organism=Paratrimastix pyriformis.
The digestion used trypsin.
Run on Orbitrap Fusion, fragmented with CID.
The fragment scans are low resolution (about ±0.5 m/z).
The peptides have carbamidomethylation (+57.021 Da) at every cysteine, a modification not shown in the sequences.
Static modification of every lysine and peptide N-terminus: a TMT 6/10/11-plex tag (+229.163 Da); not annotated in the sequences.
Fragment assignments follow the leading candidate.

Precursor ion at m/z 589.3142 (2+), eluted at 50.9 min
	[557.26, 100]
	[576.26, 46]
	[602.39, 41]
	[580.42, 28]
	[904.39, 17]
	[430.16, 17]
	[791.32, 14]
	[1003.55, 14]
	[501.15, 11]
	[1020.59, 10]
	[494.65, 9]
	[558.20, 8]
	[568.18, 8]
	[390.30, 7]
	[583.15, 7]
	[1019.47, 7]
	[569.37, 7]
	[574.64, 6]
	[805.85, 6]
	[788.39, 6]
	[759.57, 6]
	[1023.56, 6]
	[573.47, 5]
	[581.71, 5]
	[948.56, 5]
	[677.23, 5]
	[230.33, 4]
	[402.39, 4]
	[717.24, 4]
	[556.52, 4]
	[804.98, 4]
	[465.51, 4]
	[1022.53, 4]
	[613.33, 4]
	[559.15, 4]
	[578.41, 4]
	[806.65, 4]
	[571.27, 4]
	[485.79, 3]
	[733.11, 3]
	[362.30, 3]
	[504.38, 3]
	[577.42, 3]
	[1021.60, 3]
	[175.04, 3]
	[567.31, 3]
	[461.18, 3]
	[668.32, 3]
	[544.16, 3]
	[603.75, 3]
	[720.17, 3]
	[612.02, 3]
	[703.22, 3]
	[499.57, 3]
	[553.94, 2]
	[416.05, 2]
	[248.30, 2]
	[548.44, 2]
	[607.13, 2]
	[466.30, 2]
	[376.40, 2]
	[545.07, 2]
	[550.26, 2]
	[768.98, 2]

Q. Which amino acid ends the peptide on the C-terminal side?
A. Arginine [R].

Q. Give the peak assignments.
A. 175.04 y1 +R, 602.39 y6, 788.39 y8 +AD, 390.30 b1 +C, 461.18 b2 +A, 576.26 b3 +D, 791.32 b6 +GSA, 904.39 b7 +I, 1003.55 b8 +V, 362.30 a1, 580.42 p-H2O++, 577.42 b3 isotope

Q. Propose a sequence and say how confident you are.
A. CADGSAIVR
Estimated confidence: 0.99

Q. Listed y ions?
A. y1, y6 and y8.

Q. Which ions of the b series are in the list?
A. b1, b2, b3, b6, b7 and b8.

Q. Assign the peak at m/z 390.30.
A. That peak, m/z 390.30, is b1: the first residue (C), charge 1+.

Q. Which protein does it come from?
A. Gut-specific cysteine proteinase (PAPYR_6315, A0ABQ8UFJ1), residues 176 to 184.